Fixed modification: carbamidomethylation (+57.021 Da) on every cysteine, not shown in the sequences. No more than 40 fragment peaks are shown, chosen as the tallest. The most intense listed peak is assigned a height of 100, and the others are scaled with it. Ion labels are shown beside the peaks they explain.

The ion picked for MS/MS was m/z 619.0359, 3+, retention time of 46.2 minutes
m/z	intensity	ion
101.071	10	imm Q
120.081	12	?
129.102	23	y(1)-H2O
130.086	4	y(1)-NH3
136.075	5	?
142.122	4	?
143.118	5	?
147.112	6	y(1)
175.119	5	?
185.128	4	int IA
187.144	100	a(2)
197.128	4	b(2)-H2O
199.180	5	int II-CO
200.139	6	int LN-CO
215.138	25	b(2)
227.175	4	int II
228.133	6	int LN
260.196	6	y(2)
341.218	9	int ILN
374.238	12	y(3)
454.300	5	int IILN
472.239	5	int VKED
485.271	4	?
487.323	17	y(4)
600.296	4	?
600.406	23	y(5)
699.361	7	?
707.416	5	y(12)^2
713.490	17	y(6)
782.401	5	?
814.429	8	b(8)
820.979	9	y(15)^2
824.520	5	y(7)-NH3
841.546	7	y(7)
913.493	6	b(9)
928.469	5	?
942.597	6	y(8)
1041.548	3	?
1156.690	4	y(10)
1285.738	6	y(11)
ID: TIAGVKEDVTQIILNIK [99%]
Formula: C83H147N21O26; Calculated mass: 1854.0826 Da; Precursor mass error: +1.8 ppm; Measured neutral mass: 1854.086 Da; Stretches of unproven order: T1-I2, A3-V5

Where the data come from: Sample details: organism: Homo sapiens; material: ancient dental calculus; protein fraction: insoluble (GuHCl). The peptides come from proteins digested with trypsin.